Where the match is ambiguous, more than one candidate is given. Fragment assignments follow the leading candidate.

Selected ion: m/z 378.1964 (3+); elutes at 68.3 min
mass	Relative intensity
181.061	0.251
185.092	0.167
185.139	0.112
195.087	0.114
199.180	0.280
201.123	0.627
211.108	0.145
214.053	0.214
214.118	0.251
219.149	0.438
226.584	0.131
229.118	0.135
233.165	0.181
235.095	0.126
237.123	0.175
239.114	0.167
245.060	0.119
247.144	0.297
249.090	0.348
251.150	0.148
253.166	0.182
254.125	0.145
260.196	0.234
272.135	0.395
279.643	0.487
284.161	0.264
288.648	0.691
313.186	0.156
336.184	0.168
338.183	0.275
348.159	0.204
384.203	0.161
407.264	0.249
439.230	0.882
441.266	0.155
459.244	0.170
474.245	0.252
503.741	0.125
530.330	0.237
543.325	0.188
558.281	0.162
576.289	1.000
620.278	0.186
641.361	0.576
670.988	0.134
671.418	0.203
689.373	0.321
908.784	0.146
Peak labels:
  279.643 y4-H2O++
  288.648 y4++
  336.184 y5-H2O++
  338.183 y2+
  439.230 y3+
  459.244 y7++
  558.281 y4-H2O+
  576.289 y4+
  689.373 y5+
Best hit: SQDLLHTYR (0.99)
Modifications: none | Calculated monoisotopic mass: 1131.5673 Da | Precursor mass error: +0.1 ppm | Explained intensity: 33% | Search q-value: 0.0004 | Protein: Aminopeptidase P (pepP, Q8KC18) | Residues: 2-10 | Species: Chlorobaculum tepidum | Measured neutral mass: 1131.567 Da | Residues the ladder does not order: S1-Q2, D3-L4, Y8-R9

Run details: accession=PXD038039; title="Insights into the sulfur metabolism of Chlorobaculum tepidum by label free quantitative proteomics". Organism(s): Chlorobaculum tepidum TLS. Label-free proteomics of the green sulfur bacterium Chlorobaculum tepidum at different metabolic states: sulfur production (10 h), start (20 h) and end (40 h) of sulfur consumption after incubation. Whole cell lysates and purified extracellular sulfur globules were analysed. Conditions of this sample: material: whole cell lysate; time: 40 hours post incubation. The proteins underwent trypsin digestion. Precursors were fragmented using HCD.